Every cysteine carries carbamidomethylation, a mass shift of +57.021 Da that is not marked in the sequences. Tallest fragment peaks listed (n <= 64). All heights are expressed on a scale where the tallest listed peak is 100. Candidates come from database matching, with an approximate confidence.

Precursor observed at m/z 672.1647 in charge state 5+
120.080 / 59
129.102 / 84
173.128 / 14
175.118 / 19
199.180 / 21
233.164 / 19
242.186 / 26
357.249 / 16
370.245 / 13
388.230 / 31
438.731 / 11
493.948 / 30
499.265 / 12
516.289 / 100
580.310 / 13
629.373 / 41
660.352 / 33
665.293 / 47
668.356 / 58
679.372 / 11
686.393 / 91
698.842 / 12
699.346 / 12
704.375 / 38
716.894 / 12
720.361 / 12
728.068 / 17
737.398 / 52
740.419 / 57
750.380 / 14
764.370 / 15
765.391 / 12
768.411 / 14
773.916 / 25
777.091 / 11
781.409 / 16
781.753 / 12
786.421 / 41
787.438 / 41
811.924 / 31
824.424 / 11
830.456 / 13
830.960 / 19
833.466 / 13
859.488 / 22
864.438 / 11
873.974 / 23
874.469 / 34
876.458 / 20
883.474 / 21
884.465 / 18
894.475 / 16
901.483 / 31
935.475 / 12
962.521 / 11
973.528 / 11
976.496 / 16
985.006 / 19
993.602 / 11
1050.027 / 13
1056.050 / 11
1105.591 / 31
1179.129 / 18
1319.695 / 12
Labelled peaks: y1 +R at 175.118, y3 +NV at 388.230, y4 +Q at 516.289, y5 +L at 629.373, y6 +G at 686.393, y7 +T at 787.438, y8 +N at 901.483, b2 +LK at 242.186, b3 +Q at 370.245, b18^2 at 1056.050, b18^3 at 704.375, b19^2 +V at 1105.591, b19^3 at 737.398, b20^2 +F at 1179.129, b20^3 at 786.421, y4-NH3 at 499.265, y8-H2O at 883.474, y8-NH3 at 884.465, b4-H2O^2 at 233.164, Imm-F at 120.080
Putative peptide: LKQLTPN(deam)EIKELEHLHDAVFVNTGLQNVR
Chance of being right: 65%
Observed mass: 3355.787 Da

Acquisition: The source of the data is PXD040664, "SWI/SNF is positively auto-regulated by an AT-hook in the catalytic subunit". organism=Saccharomyces cerevisiae. FLAG-purified SWI/SNF with 29N59 nucleosomes and Gal4-VP16, BS3 crosslinked, TCA precipitated, reduced, alkylated, trypsin digested, C18 desalted, strong cation exchange fractionated; LTQ Orbitrap Elite; pLink and Nexus crosslink search. The sample: material: purified SWI/SNF complex bound to nucleosomes; treatment: BS3 crosslinking; dose: 115 uM BS3; time: 2 h crosslinking. Digestion: trypsin. Measured on LTQ Orbitrap Elite (HCD).